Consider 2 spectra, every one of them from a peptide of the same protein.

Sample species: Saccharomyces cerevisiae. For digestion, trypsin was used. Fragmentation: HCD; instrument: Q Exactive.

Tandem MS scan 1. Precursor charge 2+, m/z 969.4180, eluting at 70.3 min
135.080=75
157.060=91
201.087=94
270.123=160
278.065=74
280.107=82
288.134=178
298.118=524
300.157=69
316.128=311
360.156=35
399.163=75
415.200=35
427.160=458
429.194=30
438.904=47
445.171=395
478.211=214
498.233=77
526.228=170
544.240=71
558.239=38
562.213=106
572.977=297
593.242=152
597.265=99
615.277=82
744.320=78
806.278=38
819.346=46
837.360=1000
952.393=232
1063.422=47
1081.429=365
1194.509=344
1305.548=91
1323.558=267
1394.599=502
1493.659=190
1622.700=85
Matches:
1. EWEVAEIEDPFDSDEK (99%)
Annotated peaks:
  837.360 y7
  298.118 b2-H2O
  1394.599 y12
  427.160 b3-H2O
  445.171 b3
  1081.429 y9
  1194.509 y10
  316.128 b2
  1323.558 y11
  952.393 y8
  478.211 y4
  1493.659 y13
  288.134 a2
  526.228 b4-H2O
  593.242 y5
  562.213 internal-PFDSD
  597.265 b5-H2O
  201.087 internal-AE
  1305.548 y11-H2O
  1622.700 y14
  615.277 b5
  744.320 b6
  544.240 b4
  300.157 internal-EVA
  1063.422 y9-H2O
  819.346 y7-H2O
  415.200 internal-WEV
  360.156 internal-DPF
  429.194 internal-EVAE

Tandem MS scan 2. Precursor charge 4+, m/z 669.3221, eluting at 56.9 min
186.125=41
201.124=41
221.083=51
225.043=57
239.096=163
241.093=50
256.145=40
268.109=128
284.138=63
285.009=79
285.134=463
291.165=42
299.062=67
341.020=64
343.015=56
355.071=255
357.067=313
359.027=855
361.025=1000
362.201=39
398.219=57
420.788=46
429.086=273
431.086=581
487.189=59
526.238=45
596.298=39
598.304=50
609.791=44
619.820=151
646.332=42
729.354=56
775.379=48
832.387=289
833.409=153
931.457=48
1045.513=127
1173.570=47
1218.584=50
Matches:
1. FHLDSDDKLFPWQNVGEFHASGK (99%)
Annotated peaks:
  285.134 b2
  832.387 y8
  1045.513 y10
  398.219 b3
  1218.584 b10
  775.379 y7
  931.457 y9
  1173.570 y11
  526.238 internal-PWQN
  609.791 b10(2+)
  646.332 y6
  291.165 y3
  186.125 y2-H2O
  362.201 y4

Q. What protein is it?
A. Tricalbin-3 (TCB3, Q03640).